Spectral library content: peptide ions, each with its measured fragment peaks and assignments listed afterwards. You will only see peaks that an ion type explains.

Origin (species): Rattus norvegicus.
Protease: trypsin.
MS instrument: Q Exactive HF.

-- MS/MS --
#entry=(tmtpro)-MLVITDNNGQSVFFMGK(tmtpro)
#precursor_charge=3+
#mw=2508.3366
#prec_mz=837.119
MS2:
#1 120.081;22 = imm F
#2 305.214;7 = intact tag
#3 436.254;15 = b(1)
#4 451.320;18 = y(1)
#5 508.341;73 = y(2)
#6 549.339;32 = b(2)
#7 620.412;5 = a(3)
#8 639.382;55 = y(3)
#9 648.407;93 = b(3)
#10 761.491;100 = b(4)
#11 786.450;51 = y(4)
#12 844.529;7 = b(5)-H2O
#13 862.538;36 = b(5)
#14 933.518;62 = y(5)
#15 977.566;30 = b(6)
#16 1032.590;10 = y(6)
#17 1091.610;19 = b(7)
#18 1119.621;13 = y(7)
#19 1188.627;9 = b(8)-NH3
#20 1205.652;23 = b(8)
#21 1245.652;14 = b(9)-NH3
#22 1262.673;38 = b(9)
#23 1373.707;10 = b(10)-NH3
#24 1460.747;17 = b(11)-NH3
#25 1477.764;10 = b(11)
How sure: 99%

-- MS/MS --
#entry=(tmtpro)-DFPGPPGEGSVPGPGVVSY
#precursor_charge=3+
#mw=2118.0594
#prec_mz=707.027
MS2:
#1 136.076;6 = imm Y
#2 155.081;10 = internal PG
#3 182.081;13 = y(1)
#4 187.108;4 = internal SV
#5 252.134;4 = internal PGP
#6 254.150;7 = internal VPG
#7 269.113;16 = y(2)
#8 309.156;18 = internal GPPG
#9 381.177;6 = internal PPGE
#10 408.224;18 = internal PGPGV
#11 420.241;15 = b(1)
#12 507.292;11 = internal PGPGVV
#13 539.315;4 = a(2)
#14 567.310;30 = b(2)
#15 664.362;5 = b(3)
#16 693.390;3 = a(4)
#17 721.384;100 = b(4)
#18 775.398;16 = y(8)
#19 818.438;5 = b(5)
#20 972.511;3 = b(7)
#21 1101.553;5 = b(8)
#22 1227.597;10 = b(10)-H2O
#23 1245.608;8 = b(10)
#24 1316.681;3 = a(11)
#25 1326.665;4 = b(11)-H2O
#26 1344.676;7 = b(11)
How sure: 99%

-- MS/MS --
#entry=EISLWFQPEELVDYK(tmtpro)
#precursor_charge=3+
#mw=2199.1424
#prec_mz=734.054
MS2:
#1 120.081;9 = imm F
#2 136.076;23 = imm Y
#3 159.092;18 = imm W
#4 199.108;9 = internal PE-CO
#5 215.139;22 = a(2)
#6 227.102;21 = internal PE
#7 243.134;9 = b(2)
#8 259.092;6 = internal EE
#9 276.134;6 = internal FQ
#10 305.214;6 = intact tag
#11 306.160;5 = internal WF-CO
#12 312.155;15 = b(3)-H2O
#13 330.166;7 = b(3)
#14 334.155;6 = internal WF
#15 338.135;5 = internal PEE-H2O
#16 356.145;39 = internal PEE
#17 387.203;8 = internal SLW
#18 425.239;13 = b(4)-H2O
#19 443.249;5 = b(4)
#20 451.320;66 = y(1)
#21 462.214;7 = internal WFQ
#22 469.229;16 = internal PEEL
#23 611.318;13 = b(5)-H2O
#24 614.383;66 = y(2)
#25 629.329;10 = b(5)
#26 683.324;8 = internal PEELVD
#27 711.400;6 = y(3)-H2O
#28 729.410;100 = y(3)
#29 758.387;6 = b(6)-H2O
#30 776.398;8 = b(6)
#31 828.478;30 = y(4)
#32 904.456;10 = b(7)
#33 941.562;8 = y(5)
#34 1296.701;9 = y(8)
#35 1406.750;5 = y(9)-H2O
How sure: 99%

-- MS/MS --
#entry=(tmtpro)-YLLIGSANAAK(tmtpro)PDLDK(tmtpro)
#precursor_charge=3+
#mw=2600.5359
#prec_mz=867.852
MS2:
#1 305.215;29 = intact tag
#2 440.283;11 = a(1)
#3 451.320;44 = y(1)
#4 468.278;35 = b(1)
#5 566.347;8 = y(2)
#6 581.362;38 = b(2)
#7 679.431;21 = y(3)
#8 694.446;53 = b(3)
#9 807.530;33 = b(4)
#10 864.552;9 = b(5)
#11 891.511;100 = y(5)
#12 951.585;9 = b(6)
#13 1136.665;11 = b(8)
#14 1207.706;10 = b(9)
#15 1278.740;14 = b(10)
#16 1323.813;14 = y(6)
#17 1394.850;12 = y(7)
#18 1465.880;11 = y(8)
#19 1683.044;9 = a(11)
#20 1711.041;51 = b(11)
#21 1795.021;20 = y(12)
#22 1908.102;11 = y(13)
#23 1923.121;9 = b(13)
How sure: 99%

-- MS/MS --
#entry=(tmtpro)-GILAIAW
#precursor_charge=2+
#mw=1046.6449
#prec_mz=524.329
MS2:
#1 157.133;2 = internal LA-CO
#2 159.092;9 = imm W
#3 185.128;2 = internal LA
#4 187.086;1 = y(1)-H2O
#5 205.097;31 = y(1)
#6 258.123;1 = y(2)-H2O
#7 276.134;14 = y(2)
#8 305.214;1 = intact tag
#9 362.235;7 = b(1)
#10 447.325;6 = a(2)
#11 475.320;24 = b(2)
#12 560.408;3 = a(3)
#13 588.404;53 = b(3)
#14 631.446;6 = a(4)
#15 659.441;100 = b(4)
#16 744.530;4 = a(5)
#17 772.524;16 = b(5)
#18 843.561;4 = b(6)
How sure: 99%